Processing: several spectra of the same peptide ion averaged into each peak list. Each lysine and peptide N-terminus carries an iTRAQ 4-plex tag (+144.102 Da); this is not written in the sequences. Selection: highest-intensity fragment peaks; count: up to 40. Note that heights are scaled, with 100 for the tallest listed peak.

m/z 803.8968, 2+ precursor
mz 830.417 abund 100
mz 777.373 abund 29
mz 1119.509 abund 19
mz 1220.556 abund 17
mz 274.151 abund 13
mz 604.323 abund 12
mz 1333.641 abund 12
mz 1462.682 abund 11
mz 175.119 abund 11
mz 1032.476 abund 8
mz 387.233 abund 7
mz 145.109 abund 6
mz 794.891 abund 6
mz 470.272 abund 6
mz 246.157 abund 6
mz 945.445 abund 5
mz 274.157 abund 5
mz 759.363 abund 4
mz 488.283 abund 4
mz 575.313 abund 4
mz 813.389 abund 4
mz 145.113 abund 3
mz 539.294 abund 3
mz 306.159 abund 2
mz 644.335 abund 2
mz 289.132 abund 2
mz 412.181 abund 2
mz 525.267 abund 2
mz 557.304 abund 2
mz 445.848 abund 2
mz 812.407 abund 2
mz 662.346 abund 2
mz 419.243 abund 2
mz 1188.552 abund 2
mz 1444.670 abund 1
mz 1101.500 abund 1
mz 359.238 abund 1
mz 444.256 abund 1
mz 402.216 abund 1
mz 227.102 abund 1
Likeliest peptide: ELTSSDPEGQIMR (confidence 99%)
Mods: only the fixed ones
Calculated monoisotopic mass: 1605.7790 Da
Intensity explained: 92%
Bond coverage: 10 of 12
Protein match: Glycophorin-binding protein 130 (GBP130, Q8I6U8)
Taxon: Plasmodium falciparum
Residues the ladder does not order: P7-E8, G9-Q10
What each peak is: 145.109 is whole tag, 175.119 is y1, 227.102 is int. PE, 246.157 is a1, 274.151 is b1, 289.132 is y2-NH3, 306.159 is y2, 359.238 is a2, 387.233 is b2, 402.216 is y3-NH3, 412.181 is int. PEGQ, 419.243 is y3, 470.272 is b3-H2O, 488.283 is b3, 525.267 is int. PEGQI, 557.304 is b4-H2O, 575.313 is b4, 604.323 is y5, 644.335 is b5-H2O, 662.346 is b5, 759.363 is b6-H2O, 777.373 is b6, 794.891 is precursor-H2O++, 812.407 is y7-H2O, 813.389 is y7-NH3, 830.417 is y7, 945.445 is y8, 1032.476 is y9, 1101.500 is y10-H2O, 1119.509 is y10, 1188.552 is b10, 1220.556 is y11, 1333.641 is y12

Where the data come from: Sample organism: Plasmodium falciparum. The technique used to fragment the peptides was HCD.